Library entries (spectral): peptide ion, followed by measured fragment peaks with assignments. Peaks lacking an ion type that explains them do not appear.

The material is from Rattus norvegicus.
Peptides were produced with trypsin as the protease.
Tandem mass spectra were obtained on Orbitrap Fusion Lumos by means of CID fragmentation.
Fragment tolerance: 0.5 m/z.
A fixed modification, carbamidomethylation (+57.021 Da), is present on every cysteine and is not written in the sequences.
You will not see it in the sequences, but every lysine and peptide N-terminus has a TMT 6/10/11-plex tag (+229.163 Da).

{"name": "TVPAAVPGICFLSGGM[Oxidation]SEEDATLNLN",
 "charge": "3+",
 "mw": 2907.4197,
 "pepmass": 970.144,
 "ions": [[360.17, 6, "y3"], [430.31, 8, "b2"], [574.36, 7, "y5"], [598.52, 8, "b10²⁺ or b4"], [669.40, 11, "b5"], [728.59, 22, "b12²⁺"], [768.49, 100, "b6"], [769.50, 29, "b6 isotope"], [772.25, 14, "b13²⁺"], [922.41, 10, "b8"], [1001.65, 8, "b18-H2O²⁺"], [1018.44, 7, "y9"], [1035.59, 21, "b9"], [1036.51, 13, "b9 isotope"], [1105.58, 8, "y10"], [1168.03, 8, "b21²⁺"], [1218.51, 6, "b22²⁺"], [1234.56, 11, "y11-H2O"], [1252.65, 6, "y11"], [1266.50, 61, "b23-H2O²⁺"], [1275.12, 6, "b23²⁺"], [1366.65, 6, "y13"], [1455.86, 6, "b12"]]}
Chance of being right: 99%

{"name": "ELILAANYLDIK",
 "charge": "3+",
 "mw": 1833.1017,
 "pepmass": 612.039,
 "ions": [[376.32, 77, "y1"], [377.33, 9, "y1 isotope"], [420.89, 10, "b6²⁺"], [477.91, 17, "b7²⁺"], [489.36, 30, "y2"], [490.47, 6, "y2 isotope"], [498.03, 6, "y6²⁺"], [559.46, 100, "b8²⁺"], [585.43, 6, "b3"], [586.38, 9, "y3-H2O"], [604.36, 38, "y3"], [605.32, 10, "y3 isotope"], [664.41, 9, "b10-H2O²⁺"], [673.47, 39, "b10²⁺"], [698.53, 14, "b4"], [717.51, 20, "y4"], [718.54, 6, "y4 isotope"], [721.08, 26, "b11-H2O²⁺"], [730.00, 80, "b11²⁺"], [769.44, 12, "b5"], [840.49, 11, "b6"], [954.65, 14, "b7"]]}
Chance of being right: 99%

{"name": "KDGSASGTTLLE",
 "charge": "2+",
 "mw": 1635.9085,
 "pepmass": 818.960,
 "ions": [[581.81, 8, "b8²⁺"], [632.40, 48, "b9²⁺"], [679.93, 38, "b10-H2O²⁺"], [688.92, 99, "b10²⁺"], [702.45, 20, "b2"], [731.49, 9, "a3"], [745.45, 100, "b11²⁺"], [809.97, 23, "precursor-H2O²⁺"], [935.55, 5, "y10"], [1004.68, 3, "b6"], [1162.78, 5, "b8"], [1263.60, 2, "b9"], [1377.01, 2, "b10"]]}
Chance of being right: 99%

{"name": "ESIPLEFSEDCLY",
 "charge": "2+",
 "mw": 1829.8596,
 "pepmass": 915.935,
 "ions": [[359.22, 5, "b1"], [446.28, 12, "b2"], [531.33, 8, "a3"], [541.32, 6, "b3-H2O"], [559.33, 100, "b3"], [560.34, 32, "b3 isotope"], [570.22, 4, "y4"], [769.48, 26, "b5"], [770.50, 9, "b5 isotope"], [786.37, 21, "y6"], [787.35, 12, "y6 isotope"], [898.50, 34, "b6"], [899.55, 20, "b6 isotope"], [933.41, 11, "y7"], [1045.66, 30, "b7"], [1062.47, 12, "y8"], [1063.41, 9, "y8 isotope"], [1132.70, 4, "b8"], [1261.75, 6, "b9"], [1272.61, 49, "y10"]]}
Chance of being right: 99%

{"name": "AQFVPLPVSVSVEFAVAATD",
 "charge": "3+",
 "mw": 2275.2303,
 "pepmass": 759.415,
 "ions": [[235.14, 8, "y2"], [359.20, 8, "y4-H2O"], [443.40, 13, "b6²⁺"], [458.27, 10, "y5-H2O"], [476.32, 11, "y5"], [491.93, 9, "b7²⁺"], [625.38, 50, "b10-H2O²⁺"], [668.93, 12, "b11-H2O²⁺"], [675.44, 42, "b4"], [676.39, 24, "b4 isotope"], [694.31, 11, "y7"], [718.65, 59, "b12-H2O²⁺"], [727.48, 10, "b12²⁺"], [792.32, 36, "b13²⁺"], [823.40, 15, "y8"], [824.34, 7, "y8 isotope"], [865.47, 22, "b14²⁺"], [885.56, 48, "b6"], [886.56, 19, "b6 isotope"], [901.03, 46, "b15²⁺"], [922.41, 8, "y9"], [950.86, 94, "b16²⁺"], [986.37, 88, "b17²⁺"], [991.47, 15, "y10-H2O"], [1009.49, 14, "y10"], [1010.35, 6, "y10 isotope"], [1021.84, 100, "b18²⁺"], [1072.45, 53, "b19²⁺"], [1081.62, 7, "b8"]]}
Chance of being right: 99%